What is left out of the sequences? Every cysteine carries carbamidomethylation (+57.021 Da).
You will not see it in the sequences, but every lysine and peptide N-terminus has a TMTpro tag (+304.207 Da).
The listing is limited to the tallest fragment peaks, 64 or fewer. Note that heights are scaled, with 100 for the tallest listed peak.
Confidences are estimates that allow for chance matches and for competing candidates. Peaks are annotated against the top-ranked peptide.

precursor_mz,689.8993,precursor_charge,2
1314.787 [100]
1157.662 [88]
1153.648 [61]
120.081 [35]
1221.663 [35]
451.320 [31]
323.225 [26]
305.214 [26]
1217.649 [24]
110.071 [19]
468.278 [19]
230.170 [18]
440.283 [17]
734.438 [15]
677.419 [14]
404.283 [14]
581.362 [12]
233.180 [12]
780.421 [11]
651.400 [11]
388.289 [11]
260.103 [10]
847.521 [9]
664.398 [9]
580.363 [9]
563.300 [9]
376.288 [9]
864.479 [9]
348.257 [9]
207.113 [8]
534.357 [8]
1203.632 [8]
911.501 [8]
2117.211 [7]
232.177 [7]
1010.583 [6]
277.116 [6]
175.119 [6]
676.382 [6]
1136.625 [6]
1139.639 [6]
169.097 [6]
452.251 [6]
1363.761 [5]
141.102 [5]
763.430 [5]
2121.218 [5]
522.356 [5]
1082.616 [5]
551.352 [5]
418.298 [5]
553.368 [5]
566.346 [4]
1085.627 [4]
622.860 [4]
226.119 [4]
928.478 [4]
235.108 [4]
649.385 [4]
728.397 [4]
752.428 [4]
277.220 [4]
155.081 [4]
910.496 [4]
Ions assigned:
451.320  y1
580.363  y2
651.400  y3
728.397  b4
928.478  b6
734.438  y4-H2O
110.071  Imm-H
305.214  whole tag
Top hit: HQGTAEK
Assignment confidence: fairly high
PTMs: only the fixed ones; Elemental formula: C47[13C]14H101N13[15N]4O18; Calculated mass: 1377.7862 Da; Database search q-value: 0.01; Protein: Follistatin-related protein 1 (Fstl1, Q62632); Location: 291-297; Neutral mass: 1377.784 Da; Stretches of unproven order: H1-T4

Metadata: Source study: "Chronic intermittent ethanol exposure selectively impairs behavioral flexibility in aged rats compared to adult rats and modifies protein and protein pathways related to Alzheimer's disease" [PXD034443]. Sample origin: Rattus norvegicus. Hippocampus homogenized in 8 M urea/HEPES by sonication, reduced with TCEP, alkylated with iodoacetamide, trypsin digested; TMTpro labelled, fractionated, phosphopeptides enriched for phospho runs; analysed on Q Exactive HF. The sample: material: hippocampus; time: aged (70 weeks old at start); tmt mix: ethanol gavage and water gavage rats; fraction: 11. Protease used: trypsin. Run on Q Exactive HF.